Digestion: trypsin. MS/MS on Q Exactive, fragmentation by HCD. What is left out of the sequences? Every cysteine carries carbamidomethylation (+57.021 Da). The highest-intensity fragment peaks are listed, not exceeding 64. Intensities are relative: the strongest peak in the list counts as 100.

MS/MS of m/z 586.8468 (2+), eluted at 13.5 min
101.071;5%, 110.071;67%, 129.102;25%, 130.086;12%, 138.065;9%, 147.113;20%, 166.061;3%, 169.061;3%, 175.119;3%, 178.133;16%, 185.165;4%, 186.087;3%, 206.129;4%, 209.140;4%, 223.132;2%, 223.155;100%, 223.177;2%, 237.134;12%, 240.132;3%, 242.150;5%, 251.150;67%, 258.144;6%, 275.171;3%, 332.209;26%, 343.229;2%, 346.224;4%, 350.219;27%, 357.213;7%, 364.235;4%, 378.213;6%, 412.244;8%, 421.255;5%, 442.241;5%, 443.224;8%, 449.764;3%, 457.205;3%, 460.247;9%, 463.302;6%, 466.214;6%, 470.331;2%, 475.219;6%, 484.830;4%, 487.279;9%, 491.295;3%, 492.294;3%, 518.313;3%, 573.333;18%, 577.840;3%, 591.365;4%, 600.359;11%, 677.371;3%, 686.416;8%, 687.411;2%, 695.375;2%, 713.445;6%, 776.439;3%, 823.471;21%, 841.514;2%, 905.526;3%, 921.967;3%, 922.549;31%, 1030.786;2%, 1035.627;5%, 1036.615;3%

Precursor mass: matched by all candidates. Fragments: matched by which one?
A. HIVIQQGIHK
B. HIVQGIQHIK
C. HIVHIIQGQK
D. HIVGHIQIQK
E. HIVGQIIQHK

Candidate C: HIVHIIQGQK. Count of matched b and y ions: 11 for A, 9 for B, 18 for C, 10 for D and 8 for E.

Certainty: 99%
Fragment assignments: a2 223.155, b2 251.150, imm(H) 110.071, y8 922.549, b3 350.219, b3-H2O 332.209, y1-H2O 129.102, y7 823.471, y1 147.113, y5 573.333, y1-NH3 130.086, internal VH 237.134, b5 600.359, b4 487.279, y4 460.247, y7²⁺ 412.244, y6 686.416, y4-NH3 443.224, b6 713.445, internal IVHI 463.302, y2-NH3 258.144, imm(Q) 101.071, y4-H2O 442.241, b7²⁺ 421.255, internal IQ 242.150, y9 1035.627, internal VH-CO 209.140, internal HII 364.235, internal HIIQ 492.294, y8-NH3 905.526, y2 275.171, y9²⁺ 518.313, b8²⁺ 449.764, internal QG 186.087, precursor-H2O²⁺ 577.840, b7 841.514